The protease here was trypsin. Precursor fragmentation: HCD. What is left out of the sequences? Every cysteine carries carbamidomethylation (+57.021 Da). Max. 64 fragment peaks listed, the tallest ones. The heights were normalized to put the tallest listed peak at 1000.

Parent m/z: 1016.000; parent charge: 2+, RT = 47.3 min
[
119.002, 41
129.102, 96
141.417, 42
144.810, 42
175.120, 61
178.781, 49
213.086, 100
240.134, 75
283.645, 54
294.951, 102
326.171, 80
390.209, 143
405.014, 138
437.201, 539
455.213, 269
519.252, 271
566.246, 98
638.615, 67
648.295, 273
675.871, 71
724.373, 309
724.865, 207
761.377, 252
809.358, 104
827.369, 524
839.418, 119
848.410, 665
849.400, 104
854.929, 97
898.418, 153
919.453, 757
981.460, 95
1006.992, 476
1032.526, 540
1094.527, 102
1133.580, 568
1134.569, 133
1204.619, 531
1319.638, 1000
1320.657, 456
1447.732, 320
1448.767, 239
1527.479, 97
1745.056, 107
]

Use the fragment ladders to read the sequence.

With a charge of 2+, the precursor at m/z 1016.000 amounts to 2029.985 Da as a neutral molecule.

y series, reading in from the C-terminus, initial value water plus a proton (19.018):
y1 175.120: +156.102 = R
y3 390.209: +215.089 = maybe N + T, or Q + S; order not shown
y4 519.252: +129.043 = E
y5 648.295: +129.043 = E
y6 761.377: +113.082 = L/I
y7 848.410: +87.033 = S
y8 919.453: +71.043 = A
y9 1032.526: +113.073 = L/I
y10 1133.580: +101.054 = T
y11 1204.619: +71.039 = A
y12 1319.638: +115.019 = D
y13 1447.732: +128.094 = K
What is left from the last y ion to MH+: 583.26 = an unassigned stretch

b series, N-terminal residue first, counted from a proton (1.007):
b 455.213: +454.206 = an unassigned stretch
b 827.369: +372.156 = maybe W + W
b 898.418: +71.049 = A

Between the cleavages of b 455.213 and y 1447.732, by the precursor mass: 129.06 = E

Together the steps give [454.206]EKDATLASLEE[215.089]R, with each open stretch written as its mass. Leu and Ile weigh the same, so both are written L.

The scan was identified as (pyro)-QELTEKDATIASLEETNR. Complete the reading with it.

454.206 Da is (pyro)-QELT, whose residues add up to 454.206.
215.089 Da is TN, whose residues add up to 215.091.
The whole peptide comes to 2029.980 Da, against 2029.985 measured.

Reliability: 0.99
Assignments: 175.120 y1, 390.209 y3, 519.252 y4, 648.295 y5, 761.377 y6, 848.410 y7, 919.453 y8, 1032.526 y9, 1133.580 y10, 1204.619 y11, 1319.638 y12, 1447.732 y13, 724.373 y13²⁺, 839.418 y15²⁺, 455.213 b4, 827.369 b7, 898.418 b8, 437.201 b4-H2O, 566.246 b5-H2O, 809.358 b7-H2O, 981.460 b9-H2O, 1094.527 b10-H2O, 213.086 a2, 326.171 a3, 1006.992 precursor-H2O²⁺